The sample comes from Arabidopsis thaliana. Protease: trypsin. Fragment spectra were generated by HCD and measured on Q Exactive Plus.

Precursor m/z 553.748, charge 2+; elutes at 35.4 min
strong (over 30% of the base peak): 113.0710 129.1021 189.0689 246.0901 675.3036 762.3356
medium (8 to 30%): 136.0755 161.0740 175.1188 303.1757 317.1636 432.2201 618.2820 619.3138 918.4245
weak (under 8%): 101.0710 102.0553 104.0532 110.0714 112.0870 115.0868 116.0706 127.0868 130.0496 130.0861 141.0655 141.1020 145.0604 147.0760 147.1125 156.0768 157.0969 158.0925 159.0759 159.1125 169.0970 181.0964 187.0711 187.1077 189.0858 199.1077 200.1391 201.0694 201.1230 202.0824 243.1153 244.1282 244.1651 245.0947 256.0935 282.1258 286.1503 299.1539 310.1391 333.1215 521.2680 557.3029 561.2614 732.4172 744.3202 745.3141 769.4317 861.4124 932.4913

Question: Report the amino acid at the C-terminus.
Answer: It is arginine (R).

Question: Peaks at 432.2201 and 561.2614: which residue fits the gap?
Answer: gap=129.0413; residue=glutamate (E); residue mass=129.0426

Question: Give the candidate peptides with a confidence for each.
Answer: GMGVSGGEEGAR, confident

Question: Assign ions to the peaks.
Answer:
- y8, 762.34
- internal GV-CO, 129.10
- b3, 246.09
- b2, 189.07
- y7, 675.30
- a2, 161.07
- y10, 918.42
- y1, 175.12
- y3, 303.18
- y4, 432.22
- y6, 618.28
- internal GE, 187.07
- internal GV, 157.10
- y1-NH3, 158.09
- internal GE-CO, 159.08
- y3-NH3, 286.15
- immonium M, 104.05
- y8-H2O, 744.32
- y8-NH3, 745.31
- internal VS-CO, 159.11
- immonium E, 102.06
- y5, 561.26
- internal VS, 187.11
- internal GVS, 244.13
- internal VS-H2O, 169.10
- internal SG, 145.06
- immonium R-NH3, 112.09
- internal SGG, 202.08

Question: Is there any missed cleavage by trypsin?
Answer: None.

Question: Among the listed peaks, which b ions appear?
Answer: b2 and b3.

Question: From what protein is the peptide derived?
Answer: 6-phosphogluconate dehydrogenase, decarboxylating 1, chloroplastic (PGD1, Q9SH69), residues 130 to 141; number of other genes with the same peptide: 5.